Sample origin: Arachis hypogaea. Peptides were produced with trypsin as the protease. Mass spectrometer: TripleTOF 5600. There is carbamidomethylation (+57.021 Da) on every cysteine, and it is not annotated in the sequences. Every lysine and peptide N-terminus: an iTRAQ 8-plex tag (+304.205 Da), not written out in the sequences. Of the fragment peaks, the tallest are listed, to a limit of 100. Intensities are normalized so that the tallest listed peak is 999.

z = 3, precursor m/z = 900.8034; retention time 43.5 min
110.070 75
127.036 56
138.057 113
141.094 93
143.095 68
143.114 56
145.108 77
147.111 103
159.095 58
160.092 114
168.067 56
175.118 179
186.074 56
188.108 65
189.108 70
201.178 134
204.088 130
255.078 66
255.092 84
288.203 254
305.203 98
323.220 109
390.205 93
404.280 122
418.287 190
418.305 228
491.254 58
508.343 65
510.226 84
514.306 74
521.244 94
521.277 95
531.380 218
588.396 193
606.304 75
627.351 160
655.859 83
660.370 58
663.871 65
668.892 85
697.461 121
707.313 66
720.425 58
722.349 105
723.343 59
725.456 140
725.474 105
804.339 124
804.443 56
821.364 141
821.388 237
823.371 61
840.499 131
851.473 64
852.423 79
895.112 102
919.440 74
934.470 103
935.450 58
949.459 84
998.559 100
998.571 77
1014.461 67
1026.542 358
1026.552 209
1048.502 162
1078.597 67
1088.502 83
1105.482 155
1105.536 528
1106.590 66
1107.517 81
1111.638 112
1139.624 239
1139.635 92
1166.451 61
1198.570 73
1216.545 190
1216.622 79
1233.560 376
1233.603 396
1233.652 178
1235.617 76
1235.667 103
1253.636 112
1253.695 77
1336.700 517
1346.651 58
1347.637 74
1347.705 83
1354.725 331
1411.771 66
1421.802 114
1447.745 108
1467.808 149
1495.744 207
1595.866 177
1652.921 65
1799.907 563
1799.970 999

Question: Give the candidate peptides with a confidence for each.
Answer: LLGHN[+0.9840]GEINTIQGNLNWMQSR, 0.99

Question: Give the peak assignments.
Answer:
y1 175.118
y3 390.205
y4 521.244
y6 821.364
y7 934.470
y8 1048.502
y9 1105.536
y10 1233.560
y11 1346.651
b1 418.305
b2 531.380
b3 588.396
b4 725.456
b5 840.499
b7 1026.552
b8 1139.635
b9 1253.695
b9 2+ 627.351
b10 1354.725
b11 1467.808
b12 1595.866
b13 1652.921
y6-NH3 804.339
y9-NH3 1088.502
y10-NH3 1216.545
b9-H2O 1235.667
b10-H2O 1336.700
a4 697.461
a7 998.559
a8 1111.638
precursor-NH3 3+ 895.112
imm(H) 110.070

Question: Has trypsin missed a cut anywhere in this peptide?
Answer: There are none.

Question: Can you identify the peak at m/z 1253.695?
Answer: m/z 1253.695 is identified as b9, representing the first 9 residues (LLGHNGEIN), charge 1+.